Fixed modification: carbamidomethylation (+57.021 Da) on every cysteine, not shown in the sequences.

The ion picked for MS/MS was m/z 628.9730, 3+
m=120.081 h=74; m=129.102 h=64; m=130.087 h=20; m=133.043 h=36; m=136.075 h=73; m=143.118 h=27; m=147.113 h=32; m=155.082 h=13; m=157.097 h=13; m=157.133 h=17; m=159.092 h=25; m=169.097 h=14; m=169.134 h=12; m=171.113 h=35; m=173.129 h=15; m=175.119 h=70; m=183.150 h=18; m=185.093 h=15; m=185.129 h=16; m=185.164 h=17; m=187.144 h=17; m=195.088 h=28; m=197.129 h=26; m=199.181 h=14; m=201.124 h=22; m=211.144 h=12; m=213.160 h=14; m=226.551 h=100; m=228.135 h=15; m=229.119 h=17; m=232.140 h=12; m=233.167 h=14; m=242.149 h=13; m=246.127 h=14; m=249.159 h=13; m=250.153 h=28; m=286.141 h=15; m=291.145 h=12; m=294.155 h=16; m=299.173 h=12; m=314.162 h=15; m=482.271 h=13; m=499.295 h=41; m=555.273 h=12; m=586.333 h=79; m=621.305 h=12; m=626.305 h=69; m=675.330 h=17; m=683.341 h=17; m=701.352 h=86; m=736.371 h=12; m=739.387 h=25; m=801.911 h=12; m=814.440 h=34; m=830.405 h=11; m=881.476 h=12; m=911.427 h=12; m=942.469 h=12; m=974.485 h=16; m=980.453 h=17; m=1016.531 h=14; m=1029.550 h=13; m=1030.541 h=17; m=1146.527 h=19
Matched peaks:
- y1, 175.119
- y2, 232.140
- y5, 499.295
- y5^2+, 250.153
- y6, 586.333
- y7, 701.352
- y8, 814.440
- y9, 974.485
- y11, 1146.527
- b2, 195.088
- b3, 294.155
- b5, 555.273
- b6, 626.305
- b7, 739.387
- b9, 911.427
- y5-NH3, 482.271
- y7-H2O, 683.341
- y12-H2O^2+, 621.305
- int LG-CO, 143.118
- int PG, 155.082
- int SP-CO, 157.097
- int AL-CO, 157.133
- int LG, 171.113
- int SP, 185.093
- int AL, 185.129
- int LD-CO, 201.124
- int GLG, 228.135
- int LD, 229.119
- int ALG, 242.149
- int LGD, 286.141
- int NAL, 299.173
- imm(F), 120.081
- imm(C(cam)), 133.043
Match: GHVFNALGDCLDSPGLGR
Confidence: 99%
PTMs: only the fixed ones; Theoretical neutral mass: 1883.8948 Da; Cleavages seen: 12 of 17; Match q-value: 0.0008; Neutral mass: 1883.897 Da

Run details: Proteins were cut into peptides with trypsin. Analysis was carried out on Orbitrap Exploris 480.